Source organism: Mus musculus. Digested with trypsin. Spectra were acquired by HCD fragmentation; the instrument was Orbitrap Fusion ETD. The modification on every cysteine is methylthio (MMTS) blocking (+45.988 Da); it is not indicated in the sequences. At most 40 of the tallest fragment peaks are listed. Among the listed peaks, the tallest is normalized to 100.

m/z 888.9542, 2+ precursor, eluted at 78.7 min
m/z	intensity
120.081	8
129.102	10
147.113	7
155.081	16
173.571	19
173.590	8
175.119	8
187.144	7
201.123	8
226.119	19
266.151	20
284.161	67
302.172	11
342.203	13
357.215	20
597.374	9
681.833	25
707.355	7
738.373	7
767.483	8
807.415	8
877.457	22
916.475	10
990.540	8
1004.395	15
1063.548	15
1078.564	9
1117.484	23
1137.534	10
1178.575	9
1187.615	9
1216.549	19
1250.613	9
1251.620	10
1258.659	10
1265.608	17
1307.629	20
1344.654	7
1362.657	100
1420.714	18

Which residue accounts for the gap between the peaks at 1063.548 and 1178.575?
Here the gap is 115.027, a match for aspartate (D) with its residue mass of 115.027.

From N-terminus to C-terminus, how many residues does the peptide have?
Number of residues: 16.

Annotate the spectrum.
147.113 (y1 +K); 597.374 (y5); 767.483 (y7 +GL); 916.475 (y8 +C); 1063.548 (y9 +F); 1178.575 (y10 +D); 1265.608 (y11 +S); 1362.657 (y12 +P); 681.833 (y12^2); 738.373 (y13^2 +L); 201.123 (b2 +LS); 302.172 (b3 +T); 129.102 (y1-H2O); 1344.654 (y12-H2O); 284.161 (b3-H2O); 120.081 (immonium F)

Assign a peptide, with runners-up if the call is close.
LSTLPSDFCGLTHLVK
Certainty: very high, 99%

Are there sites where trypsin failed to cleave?
No.